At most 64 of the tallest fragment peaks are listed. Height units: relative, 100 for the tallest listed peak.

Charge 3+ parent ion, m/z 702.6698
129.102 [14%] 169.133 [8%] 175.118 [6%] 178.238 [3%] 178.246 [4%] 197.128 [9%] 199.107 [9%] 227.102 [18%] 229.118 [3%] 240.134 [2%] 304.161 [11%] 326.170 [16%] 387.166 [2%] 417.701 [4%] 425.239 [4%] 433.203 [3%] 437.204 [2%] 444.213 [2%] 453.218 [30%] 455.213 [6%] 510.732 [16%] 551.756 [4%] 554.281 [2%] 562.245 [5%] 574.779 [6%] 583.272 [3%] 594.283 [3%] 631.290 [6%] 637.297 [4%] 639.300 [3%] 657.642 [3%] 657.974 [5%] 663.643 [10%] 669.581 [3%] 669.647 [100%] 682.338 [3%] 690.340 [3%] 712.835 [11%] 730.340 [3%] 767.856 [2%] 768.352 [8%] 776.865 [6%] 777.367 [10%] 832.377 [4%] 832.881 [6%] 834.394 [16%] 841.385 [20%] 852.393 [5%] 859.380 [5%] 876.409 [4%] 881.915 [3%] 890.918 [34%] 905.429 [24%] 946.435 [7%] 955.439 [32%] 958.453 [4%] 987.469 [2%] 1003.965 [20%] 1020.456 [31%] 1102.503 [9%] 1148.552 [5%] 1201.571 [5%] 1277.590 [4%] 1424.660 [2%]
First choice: VPEVEQFEKN[Deamidated]AGSKEEER
Posterior probability: 99%
Formula: C89H140N24O35
Error: -1.8 ppm
Backbone bonds with an ion: 17 of 17
Observed mass: 2104.988 Da
Stretches of unproven order: none
Peak annotations: 169.133 (a2); 175.118 (y1); 197.128 (b2); 199.107 (PE-CO internal); 227.102 (PE internal); 229.118 (EV internal); 304.161 (y2); 326.170 (b3); 417.701 (y7++); 425.239 (b4); 433.203 (y3); 444.213 (y8-H2O++); 453.218 (y8++); 455.213 (PEVE internal); 510.732 (y9++); 554.281 (b5); 562.245 (y4); 574.779 (y10++); 583.272 (PEVEQ internal); 594.283 (y15+++); 637.297 (y16+++); 639.300 (y11++); 669.647 (y17+++); 682.338 (b6); 690.340 (y5); 712.835 (y12++); 730.340 (PEVEQF internal); 767.856 (y13-H2O++); 768.352 (y13-NH3++); 776.865 (y13++); 777.367 (y6); 832.377 (y14-H2O++); 832.881 (y14-H2O++ iso1); 834.394 (y7); 841.385 (y14++); 881.915 (y15-H2O++); 890.918 (y15++); 905.429 (y8); 946.435 (y16-H2O++); 955.439 (y16++); 958.453 (b8); 1003.965 (y17++); 1020.456 (y9); 1148.552 (y10); 1201.571 (b10); 1277.590 (y11); 1424.660 (y12)

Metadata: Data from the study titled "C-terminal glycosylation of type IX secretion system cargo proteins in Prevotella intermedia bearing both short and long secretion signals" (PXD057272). Sample organism: Prevotella intermedia ATCC 25611 = DSM 20706. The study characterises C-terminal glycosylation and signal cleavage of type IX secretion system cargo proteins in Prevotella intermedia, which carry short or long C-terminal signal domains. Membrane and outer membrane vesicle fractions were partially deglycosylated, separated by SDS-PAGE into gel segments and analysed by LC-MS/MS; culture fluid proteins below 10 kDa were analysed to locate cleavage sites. Conditions of this sample: strain: ATCC 25611; medium: brain-heart infusion and tryptic soy broth with hemin, vitamin K and cysteine; time: 24 h growth. The digest was prepared with trypsin. Acquisition: HCD on Orbitrap Fusion Lumos.